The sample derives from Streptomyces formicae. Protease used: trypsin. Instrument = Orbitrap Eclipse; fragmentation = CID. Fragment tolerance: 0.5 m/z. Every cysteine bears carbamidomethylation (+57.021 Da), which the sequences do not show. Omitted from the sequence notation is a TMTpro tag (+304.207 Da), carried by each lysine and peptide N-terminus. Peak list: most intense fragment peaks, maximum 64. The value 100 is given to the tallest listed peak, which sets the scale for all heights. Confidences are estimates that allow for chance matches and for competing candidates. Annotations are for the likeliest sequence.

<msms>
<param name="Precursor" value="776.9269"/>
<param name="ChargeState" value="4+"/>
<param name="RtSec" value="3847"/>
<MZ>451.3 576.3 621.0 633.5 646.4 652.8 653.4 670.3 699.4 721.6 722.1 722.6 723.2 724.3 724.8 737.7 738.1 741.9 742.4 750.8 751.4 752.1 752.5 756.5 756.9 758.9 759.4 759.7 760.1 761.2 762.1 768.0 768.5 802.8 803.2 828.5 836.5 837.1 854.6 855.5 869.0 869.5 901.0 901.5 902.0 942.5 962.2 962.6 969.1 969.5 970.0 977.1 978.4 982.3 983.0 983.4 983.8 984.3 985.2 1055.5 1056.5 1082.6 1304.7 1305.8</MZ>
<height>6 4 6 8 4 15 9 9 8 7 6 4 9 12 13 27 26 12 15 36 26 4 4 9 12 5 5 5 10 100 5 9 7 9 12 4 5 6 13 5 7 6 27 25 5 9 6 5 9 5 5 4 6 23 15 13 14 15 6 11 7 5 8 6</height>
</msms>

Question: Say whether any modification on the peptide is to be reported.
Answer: Yes, the peptide bears oxidation on M20.

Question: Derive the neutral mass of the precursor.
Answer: 3103.678 Da, the result of (m/z minus 1.00728) times 4.

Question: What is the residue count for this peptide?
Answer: The peptide has 21 residues.

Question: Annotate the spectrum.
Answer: 451.3 (y1), 699.4 (y3), 828.5 (y4), 942.5 (y5), 1304.7 (y9), 652.8 (y9(2+)), 869.0 (y10(2+)), 969.1 (y12(2+)), 751.4 (y16(3+)), 576.3 (b3), 854.6 (b5), 1055.5 (b8), 901.0 (b12(2+)), 760.1 (b17(3+)), 855.5 (b5 13C), 1056.5 (b8 13C), 1305.8 (y9 13C)

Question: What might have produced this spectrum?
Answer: GITYDSGGISLKPAGHNETM[Oxidation]K
Assignment confidence: 0.99
Close rivals: nothing close